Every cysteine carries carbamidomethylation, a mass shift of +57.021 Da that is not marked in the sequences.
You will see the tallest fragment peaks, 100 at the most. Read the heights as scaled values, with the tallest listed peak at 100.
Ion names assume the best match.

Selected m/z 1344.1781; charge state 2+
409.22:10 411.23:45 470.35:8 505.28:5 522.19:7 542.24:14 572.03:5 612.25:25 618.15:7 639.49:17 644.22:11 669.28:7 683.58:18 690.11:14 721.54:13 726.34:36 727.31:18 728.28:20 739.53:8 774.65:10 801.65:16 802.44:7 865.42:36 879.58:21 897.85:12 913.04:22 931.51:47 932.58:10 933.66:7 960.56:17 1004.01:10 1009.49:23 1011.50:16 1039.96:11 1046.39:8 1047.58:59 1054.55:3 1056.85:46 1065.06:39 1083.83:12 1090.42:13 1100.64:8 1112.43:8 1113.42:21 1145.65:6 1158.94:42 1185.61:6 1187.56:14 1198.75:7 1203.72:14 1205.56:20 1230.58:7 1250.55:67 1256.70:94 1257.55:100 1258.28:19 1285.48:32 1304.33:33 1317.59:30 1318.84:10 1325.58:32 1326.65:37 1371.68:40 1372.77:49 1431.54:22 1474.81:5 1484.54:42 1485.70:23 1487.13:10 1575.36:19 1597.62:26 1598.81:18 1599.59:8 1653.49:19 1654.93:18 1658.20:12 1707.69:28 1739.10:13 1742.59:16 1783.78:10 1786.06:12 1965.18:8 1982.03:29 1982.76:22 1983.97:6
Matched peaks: 411.23 = y3, 931.51 = y8, 932.58 = y8 isotope, 1046.39 = y9, 1090.42 = b9, 1185.61 = b10-H2O, 1203.72 = b10, 1256.70 = y11, 1371.68 = y12, 1783.78 = y15, 1982.03 = y17
Peptide: TVFTEQPTWIIDPIDGTTNFVHR
Est. probability: 90%
Molecular formula: C123H183N31O37 | Error: +0.9 ppm | Intensity explained: 18% | Backbone bonds with an ion: 9 of 22 | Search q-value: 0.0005 | From protein: Inositol monophosphatase 1 (Impa1, P97697) | Observed mass: 2686.342 Da | Order not fixed by the main ion series: T1-Q6, P7-T8, P13-I14, G16-F20, V21-R23

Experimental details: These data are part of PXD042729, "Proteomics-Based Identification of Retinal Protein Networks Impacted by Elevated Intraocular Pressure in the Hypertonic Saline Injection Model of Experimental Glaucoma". Source species: Rattus norvegicus. The sample: strain: Brown Norway; material: retina; health: ocular hypertension; treatment: hypertonic saline episcleral vein injection; time: 3 weeks after ocular hypertension. The protease here was trypsin. Note that the instrument was LTQ Orbitrap Velos. Low-resolution MS/MS; allow 0.5 m/z on fragment masses.